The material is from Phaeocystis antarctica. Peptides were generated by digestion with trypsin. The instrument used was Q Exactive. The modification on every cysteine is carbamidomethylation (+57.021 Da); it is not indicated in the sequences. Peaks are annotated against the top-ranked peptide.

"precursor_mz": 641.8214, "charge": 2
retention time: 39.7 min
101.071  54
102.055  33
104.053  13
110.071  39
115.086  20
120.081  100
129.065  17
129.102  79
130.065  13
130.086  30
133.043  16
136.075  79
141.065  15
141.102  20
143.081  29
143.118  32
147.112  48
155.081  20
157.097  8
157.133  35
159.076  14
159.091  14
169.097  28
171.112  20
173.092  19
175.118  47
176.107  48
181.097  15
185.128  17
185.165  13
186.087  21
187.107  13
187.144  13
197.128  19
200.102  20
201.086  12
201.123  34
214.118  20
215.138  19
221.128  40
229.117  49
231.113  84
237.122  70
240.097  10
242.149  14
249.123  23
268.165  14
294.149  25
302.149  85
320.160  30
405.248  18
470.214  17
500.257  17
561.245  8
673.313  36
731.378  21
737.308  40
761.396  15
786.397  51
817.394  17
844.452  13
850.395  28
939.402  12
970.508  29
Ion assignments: y_1 = 147.11, y_2 = 294.15, y_6 = 737.31, y_7 = 850.40, b_2 = 249.12, b_3 = 320.16, y_1-H2O = 129.10, y_1-NH3 = 130.09, y_6-CH4SO = 673.31, y_7-CH4SO = 786.40, b_2-H2O = 231.11, b_3-H2O = 302.15, a_2 = 221.13, imm. Q = 101.07, imm. E = 102.06, imm. M = 104.05, imm. F = 120.08
Rank 1: FTAIIGQEEM(+15.99)K
Estimated probability: 0.99
PTMs: oxidation on M10
Theoretical neutral mass: 1281.6275 Da
Intensity explained: 43%
Protein match: Mg-protoporphyrin IX chelatase (chlI, G9FIB3)
Position in protein: 19-29
Observed mass: 1281.628 Da
Termini: one end was not made by the enzyme
Order taken from the database: F1-T2, G6-E9